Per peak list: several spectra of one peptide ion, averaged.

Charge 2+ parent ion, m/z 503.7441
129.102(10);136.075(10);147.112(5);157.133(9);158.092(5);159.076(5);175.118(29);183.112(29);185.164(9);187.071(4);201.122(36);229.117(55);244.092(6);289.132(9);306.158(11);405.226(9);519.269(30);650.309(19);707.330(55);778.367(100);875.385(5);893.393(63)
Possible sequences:
* LDAGMNVMR (confidence 0.99)
PTMs: none; Formula: C40H71N13O13S2; Bonds covered: 8 of 8; Protein: Pyruvate kinase I (pykF, P0AD61); Position in protein: 24-32
Peak labels: y1 at 175.118 | y2 at 306.158 | y3 at 405.226 | y4 at 519.269 | y5 at 650.309 | y6 at 707.330 | y7 at 778.367 | y8 at 893.393 | b2 at 229.117 | y1-NH3 at 158.092 | y2-NH3 at 289.132 | y8-H2O at 875.385 | a2 at 201.122 | internal DA-CO at 159.076 | internal DA at 187.071 | internal DAG at 244.092

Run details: Species of origin: Escherichia coli. The fragments were produced by HCD.